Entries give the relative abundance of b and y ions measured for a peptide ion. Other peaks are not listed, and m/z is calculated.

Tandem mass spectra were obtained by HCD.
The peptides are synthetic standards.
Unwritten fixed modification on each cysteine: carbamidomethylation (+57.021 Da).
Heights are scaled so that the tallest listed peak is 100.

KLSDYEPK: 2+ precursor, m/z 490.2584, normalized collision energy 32
147.113	11	y(1)
242.186	4	b(2)
244.166	100	y(2)
329.218	2	b(3)
373.208	2	y(3)
444.245	6	b(4)
536.271	15	y(4)
607.309	3	b(5)
651.298	5	y(5)
736.351	13	b(6)
738.330	49	y(6)
833.404	3	b(7)
851.415	37	y(7)

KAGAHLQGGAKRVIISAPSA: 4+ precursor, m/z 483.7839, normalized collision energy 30
110.071	2	immonium H
177.087	9	y(2)
200.139	2	b(2)
233.132	2	b(5)^2+
274.140	39	y(3)
289.674	3	b(6)^2+
328.198	1	b(4)
353.703	8	b(7)^2+
382.214	2	b(8)^2+
392.563	2	b(12)^3+
410.725	2	b(9)^2+
425.586	2	b(13)^3+
446.243	1	b(10)^2+
463.281	4	b(14)^3+
465.257	10	b(5)
500.976	6	b(15)^3+
510.291	10	b(11)^2+
521.324	1	y(10)^2+
529.986	19	b(16)^3+
553.665	100	b(17)^3+
578.341	6	b(6)
586.016	8	b(18)^3+
615.027	5	b(19)^3+
637.876	2	b(13)^2+
694.418	5	b(14)^2+
706.399	1	b(7)
750.960	4	b(15)^2+
757.445	5	y(8)
794.476	11	b(16)^2+
829.994	25	b(17)^2+

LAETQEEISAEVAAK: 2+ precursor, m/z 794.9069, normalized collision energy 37
147.113	25	y(1)
185.128	100	b(2)
218.150	34	y(2)
289.187	61	y(3)
314.171	23	b(3)
388.255	47	y(4)
415.219	10	b(4)
517.298	23	y(5)
543.277	5	b(5)
588.335	24	y(6)
672.320	5	b(6)
675.367	72	y(7)
788.451	33	y(8)
801.362	3	b(7)
917.494	28	y(9)
1046.536	30	y(10)
1174.595	8	y(11)
1275.643	8	y(12)
1404.685	2	y(13)

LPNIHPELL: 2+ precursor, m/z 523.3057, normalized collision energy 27
132.102	16	y(1)
211.144	8	b(2)
245.186	16	y(2)
325.187	4	b(3)
401.216	53	b(7)^2+
438.271	3	b(4)
457.758	44	b(8)^2+
466.764	100	y(8)^2+
471.281	32	y(4)
575.330	25	b(5)
608.340	6	y(5)
721.424	3	y(6)
801.425	30	b(7)
835.467	22	y(7)
914.509	15	b(8)
932.520	42	y(8)